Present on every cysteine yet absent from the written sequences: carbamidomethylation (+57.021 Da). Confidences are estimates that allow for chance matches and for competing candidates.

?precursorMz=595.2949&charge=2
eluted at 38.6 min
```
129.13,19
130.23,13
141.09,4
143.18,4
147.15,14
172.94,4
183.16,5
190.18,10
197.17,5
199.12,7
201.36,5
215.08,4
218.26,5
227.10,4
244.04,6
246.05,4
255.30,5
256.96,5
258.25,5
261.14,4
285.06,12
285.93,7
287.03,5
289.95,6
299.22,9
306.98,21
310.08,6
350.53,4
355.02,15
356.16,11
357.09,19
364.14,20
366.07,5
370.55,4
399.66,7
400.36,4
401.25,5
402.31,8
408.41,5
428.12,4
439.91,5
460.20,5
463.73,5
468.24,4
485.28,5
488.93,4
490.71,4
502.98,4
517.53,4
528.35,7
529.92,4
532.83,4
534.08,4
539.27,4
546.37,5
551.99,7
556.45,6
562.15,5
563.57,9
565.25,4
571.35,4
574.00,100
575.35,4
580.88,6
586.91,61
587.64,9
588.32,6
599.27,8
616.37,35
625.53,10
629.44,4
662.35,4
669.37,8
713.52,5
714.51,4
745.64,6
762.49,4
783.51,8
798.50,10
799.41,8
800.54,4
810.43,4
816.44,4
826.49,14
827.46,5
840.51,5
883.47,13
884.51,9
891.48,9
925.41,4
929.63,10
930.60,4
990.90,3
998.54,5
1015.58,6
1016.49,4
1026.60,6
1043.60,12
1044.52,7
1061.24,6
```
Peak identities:
147.15 y1+
364.14 y3+
762.49 y7+
891.48 y8+
143.18 b1+
299.22 b2+
485.28 b4+
616.37 b5+
713.52 b6+
826.49 b7+
883.47 b8+
1043.60 b9+
129.13 y1-H2O+
468.24 b4-NH3+
599.27 b5-NH3+
400.36 a3+
798.50 a7+
827.46 b7+ isotope
884.51 b8+ isotope
1044.52 b9+ isotope
Ranking:
1. (carb)-VREGMPIGCK [fairly confident, 85%]
Molecular formula: C48H84N16O15S2 | Theoretical neutral mass: 1188.5743 Da | Matched intensity: 25% | Bond coverage: 9 of 9 | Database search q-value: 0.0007 | Organism: Methylorubrum extorquens | Observed mass: 1188.575 Da

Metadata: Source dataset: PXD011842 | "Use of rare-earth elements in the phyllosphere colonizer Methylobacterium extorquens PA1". Origin (species): Methylorubrum extorquens PA1. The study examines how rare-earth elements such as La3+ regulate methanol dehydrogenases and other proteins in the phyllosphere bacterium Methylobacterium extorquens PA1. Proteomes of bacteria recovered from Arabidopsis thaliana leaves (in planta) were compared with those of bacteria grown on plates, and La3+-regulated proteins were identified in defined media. Proteins were digested with trypsin. Acquired on Orbitrap Fusion with HCD. Fragment m/z values are accurate only to about 0.5.